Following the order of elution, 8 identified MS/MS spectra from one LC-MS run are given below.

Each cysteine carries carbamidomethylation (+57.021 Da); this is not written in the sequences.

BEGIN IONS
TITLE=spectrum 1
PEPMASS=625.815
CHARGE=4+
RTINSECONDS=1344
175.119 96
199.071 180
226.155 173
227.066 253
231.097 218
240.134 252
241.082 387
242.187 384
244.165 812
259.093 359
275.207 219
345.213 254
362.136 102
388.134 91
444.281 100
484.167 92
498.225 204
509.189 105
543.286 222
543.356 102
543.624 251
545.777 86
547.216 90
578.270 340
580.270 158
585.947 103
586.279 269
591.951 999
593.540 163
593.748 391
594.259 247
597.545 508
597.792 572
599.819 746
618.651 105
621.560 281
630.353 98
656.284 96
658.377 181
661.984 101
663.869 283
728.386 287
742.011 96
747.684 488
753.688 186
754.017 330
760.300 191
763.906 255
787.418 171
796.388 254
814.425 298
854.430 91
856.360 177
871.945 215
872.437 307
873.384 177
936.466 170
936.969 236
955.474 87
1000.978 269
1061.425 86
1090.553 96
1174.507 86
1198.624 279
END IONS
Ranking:
1. IKEEEEDTAEKPGKEEDVVTPK (confidence 99%)
Assignments:
m/z 244.165: y2
m/z 345.213: y3
m/z 444.281: y4
m/z 543.356: y5
m/z 658.377: y6
m/z 787.418: y7
m/z 1198.624: y11
m/z 599.819: y11²⁺
m/z 663.869: y12²⁺
m/z 728.386: y13²⁺
m/z 763.906: y14²⁺
m/z 814.425: y15²⁺
m/z 543.286: y15³⁺
m/z 871.945: y16²⁺
m/z 936.466: y17²⁺
m/z 1000.978: y18²⁺
m/z 753.688: y20³⁺
m/z 796.388: y21³⁺
m/z 597.545: y21⁴⁺
m/z 242.187: b2
m/z 873.384: b7
m/z 1174.507: b10
m/z 226.155: y2-H2O
m/z 856.360: b7-NH3
m/z 621.560: parent-NH3⁴⁺
m/z 388.134: internal EEE
m/z 656.284: internal PGKEED
m/z 543.624: y15³⁺+i
m/z 597.792: y21⁴⁺+i
m/z 754.017: y20³⁺+i
m/z 936.969: y17²⁺+i

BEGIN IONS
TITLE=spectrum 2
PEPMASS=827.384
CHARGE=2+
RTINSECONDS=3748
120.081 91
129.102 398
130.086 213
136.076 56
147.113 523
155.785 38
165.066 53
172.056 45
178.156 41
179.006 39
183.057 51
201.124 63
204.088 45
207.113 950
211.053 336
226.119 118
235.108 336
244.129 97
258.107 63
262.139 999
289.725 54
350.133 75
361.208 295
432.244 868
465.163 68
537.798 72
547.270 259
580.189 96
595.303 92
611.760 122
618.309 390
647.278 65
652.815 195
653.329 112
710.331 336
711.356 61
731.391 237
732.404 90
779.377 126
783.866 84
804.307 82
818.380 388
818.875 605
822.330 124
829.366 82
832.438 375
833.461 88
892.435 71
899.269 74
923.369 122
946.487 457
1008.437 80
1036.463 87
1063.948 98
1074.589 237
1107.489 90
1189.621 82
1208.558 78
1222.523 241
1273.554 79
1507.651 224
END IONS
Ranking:
1. SFDDDKNTLADAVDK (confidence 99%)
Assignments:
m/z 147.113: y1
m/z 262.139: y2
m/z 361.208: y3
m/z 432.244: y4
m/z 547.270: y5
m/z 618.309: y6
m/z 731.391: y7
m/z 832.438: y8
m/z 946.487: y9
m/z 1074.589: y10
m/z 537.798: y10²⁺
m/z 1189.621: y11
m/z 595.303: y11²⁺
m/z 652.815: y12²⁺
m/z 710.331: y13²⁺
m/z 783.866: y14²⁺
m/z 235.108: b2
m/z 350.133: b3
m/z 465.163: b4
m/z 580.189: b5
m/z 822.330: b7
m/z 923.369: b8
m/z 1036.463: b9
m/z 1107.489: b10
m/z 1222.523: b11
m/z 611.760: b11²⁺
m/z 647.278: b12²⁺
m/z 1507.651: b14
m/z 129.102: y1-H2O
m/z 130.086: y1-NH3
m/z 244.129: y2-H2O
m/z 804.307: b7-H2O
m/z 207.113: a2
m/z 818.380: parent-H2O²⁺
m/z 818.875: parent-NH3²⁺
m/z 258.107: internal ADA
m/z 120.081: Imm-F

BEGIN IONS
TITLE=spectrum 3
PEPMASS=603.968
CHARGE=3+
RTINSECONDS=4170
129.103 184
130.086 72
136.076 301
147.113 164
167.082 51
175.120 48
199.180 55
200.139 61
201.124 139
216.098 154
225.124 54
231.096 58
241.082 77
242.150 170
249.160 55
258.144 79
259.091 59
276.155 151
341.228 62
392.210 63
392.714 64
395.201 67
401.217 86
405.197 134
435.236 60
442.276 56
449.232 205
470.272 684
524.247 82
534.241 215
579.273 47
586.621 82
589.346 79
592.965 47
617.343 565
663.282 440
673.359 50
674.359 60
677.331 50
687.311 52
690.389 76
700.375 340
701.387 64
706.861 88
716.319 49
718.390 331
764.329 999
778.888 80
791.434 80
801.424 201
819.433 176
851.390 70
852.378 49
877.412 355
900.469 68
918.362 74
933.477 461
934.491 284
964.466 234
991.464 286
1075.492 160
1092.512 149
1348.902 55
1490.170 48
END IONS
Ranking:
1. RIAEFTTNLTEEEEK (confidence 99%)
Assignments:
m/z 147.113: y1
m/z 276.155: y2
m/z 405.197: y3
m/z 534.241: y4
m/z 663.282: y5
m/z 764.329: y6
m/z 877.412: y7
m/z 991.464: y8
m/z 1092.512: y9
m/z 341.228: b3
m/z 470.272: b4
m/z 617.343: b5
m/z 718.390: b6
m/z 819.433: b7
m/z 933.477: b8
m/z 129.103: y1-H2O
m/z 130.086: y1-NH3
m/z 258.144: y2-H2O
m/z 1075.492: y9-NH3
m/z 700.375: b6-H2O
m/z 801.424: b7-H2O
m/z 401.217: b7-H2O²⁺
m/z 442.276: a4
m/z 589.346: a5
m/z 690.389: a6
m/z 216.098: internal TN
m/z 231.096: internal TE
m/z 241.082: internal EE-H2O
m/z 259.091: internal EE

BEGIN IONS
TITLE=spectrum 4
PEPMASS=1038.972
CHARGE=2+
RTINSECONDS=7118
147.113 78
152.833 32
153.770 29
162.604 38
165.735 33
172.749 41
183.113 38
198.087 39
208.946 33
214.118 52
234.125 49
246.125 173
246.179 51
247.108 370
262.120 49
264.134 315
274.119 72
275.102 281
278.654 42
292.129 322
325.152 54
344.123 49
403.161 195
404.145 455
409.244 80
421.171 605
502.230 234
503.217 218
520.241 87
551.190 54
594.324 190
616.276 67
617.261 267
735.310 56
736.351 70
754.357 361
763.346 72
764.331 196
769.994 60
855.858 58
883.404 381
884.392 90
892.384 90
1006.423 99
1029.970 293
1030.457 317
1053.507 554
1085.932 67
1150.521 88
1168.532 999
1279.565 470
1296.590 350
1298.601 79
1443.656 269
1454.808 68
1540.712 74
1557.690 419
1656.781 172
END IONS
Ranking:
1. QYEVNFQN[+0.9840]GIECGGAYVK (confidence 99%)
Assignments:
m/z 147.113: y1
m/z 246.179: y2
m/z 409.244: y3
m/z 594.324: y6
m/z 754.357: y7
m/z 883.404: y8
m/z 1053.507: y10
m/z 1168.532: y11
m/z 1296.590: y12
m/z 1443.656: y13
m/z 1557.690: y14
m/z 1656.781: y15
m/z 292.129: b2
m/z 421.171: b3
m/z 520.241: b4
m/z 1150.521: y11-H2O
m/z 1279.565: y12-NH3
m/z 274.119: b2-H2O
m/z 275.102: b2-NH3
m/z 403.161: b3-H2O
m/z 404.145: b3-NH3
m/z 502.230: b4-H2O
m/z 503.217: b4-NH3
m/z 616.276: b5-H2O
m/z 617.261: b5-NH3
m/z 763.346: b6-H2O
m/z 764.331: b6-NH3
m/z 892.384: b7-NH3
m/z 1006.423: b8-H2O
m/z 264.134: a2
m/z 1029.970: parent-H2O²⁺
m/z 1030.457: parent-NH3²⁺
m/z 214.118: internal VN
m/z 234.125: internal NF-CO
m/z 262.120: internal NF

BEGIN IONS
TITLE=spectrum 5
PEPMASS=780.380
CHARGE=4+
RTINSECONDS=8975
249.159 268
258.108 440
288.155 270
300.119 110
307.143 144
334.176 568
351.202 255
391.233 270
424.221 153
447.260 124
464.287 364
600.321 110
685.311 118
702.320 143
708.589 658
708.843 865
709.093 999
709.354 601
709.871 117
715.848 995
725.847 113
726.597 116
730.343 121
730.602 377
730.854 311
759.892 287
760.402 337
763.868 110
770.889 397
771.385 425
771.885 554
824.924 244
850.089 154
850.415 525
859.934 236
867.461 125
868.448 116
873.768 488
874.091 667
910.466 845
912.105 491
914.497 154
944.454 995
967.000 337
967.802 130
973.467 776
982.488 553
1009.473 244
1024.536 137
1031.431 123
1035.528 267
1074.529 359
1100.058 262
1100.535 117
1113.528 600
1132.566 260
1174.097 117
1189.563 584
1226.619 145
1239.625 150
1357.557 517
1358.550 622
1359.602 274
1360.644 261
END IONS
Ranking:
1. SLSPDASDFEHITAETPSRPLSSTSNPFK (confidence 90%)
Assignments:
m/z 391.233: y3
m/z 759.892: y14²⁺
m/z 859.934: y16²⁺
m/z 910.466: y17²⁺
m/z 967.000: y18²⁺
m/z 1035.528: y19²⁺
m/z 1100.058: y20²⁺
m/z 850.089: y23³⁺
m/z 873.768: y24³⁺
m/z 912.105: y25³⁺
m/z 944.454: y26³⁺
m/z 708.589: y26⁴⁺
m/z 973.467: y27³⁺
m/z 288.155: b3
m/z 1031.431: b10-H2O
m/z 300.119: internal SPD
m/z 708.843: y26⁴⁺+i
m/z 709.093: y26⁴⁺+2i

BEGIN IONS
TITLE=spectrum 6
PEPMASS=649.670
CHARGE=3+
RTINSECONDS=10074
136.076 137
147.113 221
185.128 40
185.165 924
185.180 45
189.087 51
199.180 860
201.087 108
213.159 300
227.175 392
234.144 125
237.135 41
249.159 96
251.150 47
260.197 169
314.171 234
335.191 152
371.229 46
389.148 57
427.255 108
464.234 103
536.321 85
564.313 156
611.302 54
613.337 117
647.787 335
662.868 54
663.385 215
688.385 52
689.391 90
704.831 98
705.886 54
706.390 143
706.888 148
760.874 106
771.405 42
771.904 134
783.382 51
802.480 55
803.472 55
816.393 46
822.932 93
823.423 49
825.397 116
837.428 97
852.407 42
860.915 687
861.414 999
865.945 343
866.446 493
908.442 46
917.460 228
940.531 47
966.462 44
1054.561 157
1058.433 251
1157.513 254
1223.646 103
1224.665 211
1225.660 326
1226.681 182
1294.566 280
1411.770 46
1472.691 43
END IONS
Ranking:
1. ILAELLHVCDTAFETSK (confidence 99%)
Assignments:
m/z 147.113: y1
m/z 234.144: y2
m/z 335.191: y3
m/z 464.234: y4
m/z 611.302: y5
m/z 783.382: y7
m/z 1058.433: y9
m/z 1157.513: y10
m/z 1294.566: y11
m/z 647.787: y11²⁺
m/z 760.874: y13²⁺
m/z 825.397: y14²⁺
m/z 860.915: y15²⁺
m/z 917.460: y16²⁺
m/z 227.175: b2
m/z 427.255: b4
m/z 816.393: y14-H2O²⁺
m/z 852.407: y15-NH3²⁺
m/z 908.442: y16-H2O²⁺
m/z 199.180: a2
m/z 314.171: internal LAE
m/z 861.414: y15²⁺+i

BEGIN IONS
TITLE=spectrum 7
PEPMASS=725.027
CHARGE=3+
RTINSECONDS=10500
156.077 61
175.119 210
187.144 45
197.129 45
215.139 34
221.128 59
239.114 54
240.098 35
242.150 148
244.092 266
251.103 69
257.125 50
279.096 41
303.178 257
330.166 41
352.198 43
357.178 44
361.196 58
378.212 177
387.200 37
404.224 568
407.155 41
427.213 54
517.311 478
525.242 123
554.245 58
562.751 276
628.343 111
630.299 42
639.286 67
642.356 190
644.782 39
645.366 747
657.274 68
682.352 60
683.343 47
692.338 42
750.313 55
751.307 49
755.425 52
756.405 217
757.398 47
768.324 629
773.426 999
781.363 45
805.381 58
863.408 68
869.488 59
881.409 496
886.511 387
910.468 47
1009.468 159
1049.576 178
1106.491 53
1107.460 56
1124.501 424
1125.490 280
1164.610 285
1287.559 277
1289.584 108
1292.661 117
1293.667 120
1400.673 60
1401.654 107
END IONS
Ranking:
1. ATNHTNEIQDYLQQLTGAR (confidence 99%)
Assignments:
m/z 175.119: y1
m/z 303.178: y3
m/z 404.224: y4
m/z 517.311: y5
m/z 645.366: y6
m/z 773.426: y7
m/z 886.511: y8
m/z 1049.576: y9
m/z 1164.610: y10
m/z 1292.661: y11
m/z 525.242: b5
m/z 639.286: b6
m/z 768.324: b7
m/z 881.409: b8
m/z 1009.468: b9
m/z 1124.501: b10
m/z 562.751: b10²⁺
m/z 1287.559: b11
m/z 387.200: y4-NH3
m/z 628.343: y6-NH3
m/z 755.425: y7-H2O
m/z 756.405: y7-NH3
m/z 378.212: y7-H2O²⁺
m/z 869.488: y8-NH3
m/z 750.313: b7-H2O
m/z 751.307: b7-NH3
m/z 863.408: b8-H2O
m/z 1106.491: b10-H2O
m/z 1107.460: b10-NH3
m/z 554.245: b10-NH3²⁺
m/z 187.144: internal LT-CO
m/z 197.129: internal LT-H2O
m/z 215.139: internal LT
m/z 239.114: internal HT
m/z 242.150: internal IQ
m/z 244.092: internal NE
m/z 251.103: internal DY-CO
m/z 257.125: internal QQ
m/z 279.096: internal DY
m/z 357.178: internal NEI
m/z 407.155: internal QDY
m/z 1293.667: y11+i

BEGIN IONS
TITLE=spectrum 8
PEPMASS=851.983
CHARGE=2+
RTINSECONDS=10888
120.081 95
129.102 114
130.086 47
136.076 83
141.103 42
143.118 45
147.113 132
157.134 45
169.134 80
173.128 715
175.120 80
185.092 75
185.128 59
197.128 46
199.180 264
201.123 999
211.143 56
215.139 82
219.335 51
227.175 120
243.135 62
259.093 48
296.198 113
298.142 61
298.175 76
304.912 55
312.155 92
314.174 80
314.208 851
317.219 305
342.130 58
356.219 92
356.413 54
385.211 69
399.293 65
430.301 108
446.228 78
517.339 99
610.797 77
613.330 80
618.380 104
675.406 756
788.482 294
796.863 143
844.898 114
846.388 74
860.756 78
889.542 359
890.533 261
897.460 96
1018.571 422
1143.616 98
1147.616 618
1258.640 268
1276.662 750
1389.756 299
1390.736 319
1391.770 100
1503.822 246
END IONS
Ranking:
1. TVLLEEETLGTSLGLK (confidence 90%)
Assignments:
m/z 147.113: y1
m/z 317.219: y3
m/z 430.301: y4
m/z 517.339: y5
m/z 618.380: y6
m/z 675.406: y7
m/z 788.482: y8
m/z 889.542: y9
m/z 1018.571: y10
m/z 1147.616: y11
m/z 1276.662: y12
m/z 1389.756: y13
m/z 201.123: b2
m/z 314.208: b3
m/z 129.102: y1-H2O
m/z 130.086: y1-NH3
m/z 1258.640: y12-H2O
m/z 296.198: b3-H2O
m/z 897.460: b8-H2O
m/z 173.128: a2
m/z 197.128: internal TL-H2O
m/z 199.180: internal LL-CO
m/z 215.139: internal TL
m/z 227.175: internal LL
m/z 243.135: internal LE
m/z 259.093: internal EE
m/z 356.219: internal LLE

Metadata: Sample: Homo sapiens. Recorded for this sample: material: peripheral blood mononuclear cell nuclear extract; treatment: none (nuclear proteome); extract: nuclear extract, FASP digest; method: label-free, SAX fractionation; fraction: SAX pH 4. Fragmentation was done with HCD.